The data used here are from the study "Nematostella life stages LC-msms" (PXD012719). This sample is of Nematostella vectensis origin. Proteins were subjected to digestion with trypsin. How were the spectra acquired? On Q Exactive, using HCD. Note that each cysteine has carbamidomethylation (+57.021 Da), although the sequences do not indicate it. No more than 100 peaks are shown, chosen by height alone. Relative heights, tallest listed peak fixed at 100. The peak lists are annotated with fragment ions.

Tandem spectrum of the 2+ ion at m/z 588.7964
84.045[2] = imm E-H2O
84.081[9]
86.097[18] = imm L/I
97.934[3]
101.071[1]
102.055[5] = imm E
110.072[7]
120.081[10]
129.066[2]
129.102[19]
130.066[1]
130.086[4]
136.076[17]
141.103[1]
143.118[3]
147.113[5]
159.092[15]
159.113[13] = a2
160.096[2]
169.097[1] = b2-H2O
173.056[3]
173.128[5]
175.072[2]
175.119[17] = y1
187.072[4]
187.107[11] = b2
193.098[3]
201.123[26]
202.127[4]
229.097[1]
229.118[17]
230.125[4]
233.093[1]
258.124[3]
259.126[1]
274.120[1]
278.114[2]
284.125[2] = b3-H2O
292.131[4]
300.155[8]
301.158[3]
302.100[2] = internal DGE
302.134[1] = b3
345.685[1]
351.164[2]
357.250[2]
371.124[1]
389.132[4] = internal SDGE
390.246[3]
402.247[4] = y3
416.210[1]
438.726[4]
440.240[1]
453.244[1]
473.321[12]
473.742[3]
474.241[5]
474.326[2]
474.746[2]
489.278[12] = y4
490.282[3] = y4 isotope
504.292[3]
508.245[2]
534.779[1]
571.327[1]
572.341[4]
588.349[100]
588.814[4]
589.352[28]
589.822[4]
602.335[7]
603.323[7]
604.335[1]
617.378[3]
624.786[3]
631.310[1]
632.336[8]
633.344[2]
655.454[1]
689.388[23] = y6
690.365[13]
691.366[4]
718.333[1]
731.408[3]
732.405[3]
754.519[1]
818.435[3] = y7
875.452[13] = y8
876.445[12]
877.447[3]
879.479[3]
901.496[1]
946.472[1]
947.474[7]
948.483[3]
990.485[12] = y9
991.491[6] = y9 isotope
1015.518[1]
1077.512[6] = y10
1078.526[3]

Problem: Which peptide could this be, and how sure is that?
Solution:
#1 VSDGESISNLR (prob. 0.99)

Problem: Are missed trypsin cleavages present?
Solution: None present.